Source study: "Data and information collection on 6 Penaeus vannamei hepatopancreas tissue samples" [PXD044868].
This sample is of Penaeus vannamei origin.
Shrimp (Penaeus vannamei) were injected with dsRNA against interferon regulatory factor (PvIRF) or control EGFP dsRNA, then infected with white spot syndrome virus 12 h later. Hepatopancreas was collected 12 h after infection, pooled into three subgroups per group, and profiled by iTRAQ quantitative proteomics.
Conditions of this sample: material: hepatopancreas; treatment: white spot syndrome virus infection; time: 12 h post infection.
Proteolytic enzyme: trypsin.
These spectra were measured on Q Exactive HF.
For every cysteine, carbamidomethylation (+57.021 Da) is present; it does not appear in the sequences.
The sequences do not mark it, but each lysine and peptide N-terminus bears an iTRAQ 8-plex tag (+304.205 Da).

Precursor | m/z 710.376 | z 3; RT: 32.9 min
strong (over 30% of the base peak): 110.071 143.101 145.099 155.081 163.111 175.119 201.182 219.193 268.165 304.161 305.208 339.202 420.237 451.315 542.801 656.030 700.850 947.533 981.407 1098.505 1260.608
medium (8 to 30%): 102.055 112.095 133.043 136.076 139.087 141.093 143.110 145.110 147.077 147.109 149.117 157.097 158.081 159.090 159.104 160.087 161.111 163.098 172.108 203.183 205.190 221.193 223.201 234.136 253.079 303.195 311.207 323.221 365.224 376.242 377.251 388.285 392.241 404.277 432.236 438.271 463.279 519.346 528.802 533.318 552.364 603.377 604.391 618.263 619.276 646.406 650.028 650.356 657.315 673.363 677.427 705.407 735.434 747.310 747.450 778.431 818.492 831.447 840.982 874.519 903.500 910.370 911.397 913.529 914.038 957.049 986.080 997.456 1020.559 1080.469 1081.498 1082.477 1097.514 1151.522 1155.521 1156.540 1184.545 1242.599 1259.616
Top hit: DIITAEHFNSMKD (confidence 70%)
Fragment ions: 420.237 = b1 | 533.318 = b2 | 646.406 = b3 | 747.450 = b4 | 818.492 = b5 | 947.533 = b6 | 542.801 = b7++ | 673.363 = b9++ | 392.241 = a1 | 102.055 = E immonium | 110.071 = H immonium